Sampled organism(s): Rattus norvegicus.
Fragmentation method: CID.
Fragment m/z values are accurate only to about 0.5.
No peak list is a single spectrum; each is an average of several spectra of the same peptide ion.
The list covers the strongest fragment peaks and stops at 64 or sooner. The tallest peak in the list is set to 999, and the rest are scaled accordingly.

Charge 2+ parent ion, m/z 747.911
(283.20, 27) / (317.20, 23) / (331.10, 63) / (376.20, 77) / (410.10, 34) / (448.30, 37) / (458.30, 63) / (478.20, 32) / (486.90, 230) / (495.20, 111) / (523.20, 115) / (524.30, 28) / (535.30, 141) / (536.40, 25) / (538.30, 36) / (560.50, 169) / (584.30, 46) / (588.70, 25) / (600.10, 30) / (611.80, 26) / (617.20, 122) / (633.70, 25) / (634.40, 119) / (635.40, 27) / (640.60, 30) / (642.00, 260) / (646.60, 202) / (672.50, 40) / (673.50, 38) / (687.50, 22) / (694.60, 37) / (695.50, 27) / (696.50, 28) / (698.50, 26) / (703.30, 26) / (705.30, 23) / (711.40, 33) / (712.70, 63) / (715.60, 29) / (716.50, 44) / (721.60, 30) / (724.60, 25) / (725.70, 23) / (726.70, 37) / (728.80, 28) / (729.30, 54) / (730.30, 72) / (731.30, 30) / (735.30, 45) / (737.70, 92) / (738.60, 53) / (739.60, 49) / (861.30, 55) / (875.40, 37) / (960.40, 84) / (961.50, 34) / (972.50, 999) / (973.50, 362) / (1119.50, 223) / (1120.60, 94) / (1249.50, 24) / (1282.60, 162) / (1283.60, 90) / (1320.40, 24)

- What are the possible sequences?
  * VLYFPQIVSMAAR | 0.99

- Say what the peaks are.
  y3 = 317.20; y4 = 448.30; y5 = 535.30; y6 = 634.40; y8 = 875.40; y9 = 972.50; y9++ = 486.90; y10 = 1119.50; y10++ = 560.50; y11 = 1282.60; y11++ = 642.00; y12++ = 698.50; b3 = 376.20; b4 = 523.20; b7 = 861.30; b8 = 960.40; b11 = 1249.50; y6-NH3 = 617.20; y7-H2O = 729.30; a4 = 495.20; b4 isotope = 524.30; y5 isotope = 536.40; y6 isotope = 635.40; b8 isotope = 961.50; y9 isotope = 973.50; y10 isotope = 1120.60; y11 isotope = 1283.60

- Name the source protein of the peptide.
  Isochorismatase domain-containing protein 2 (Isoc2, Q5U3Z3), residues 31 to 43.

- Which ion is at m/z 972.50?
  m/z 972.50: y9, the last 9 residues (PQIVSMAAR), charge 1+.

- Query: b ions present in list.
  b3, b4, b7, b8 and b11.

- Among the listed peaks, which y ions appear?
  y3, y4, y5, y6, y8, y9, y10, y11 and y12.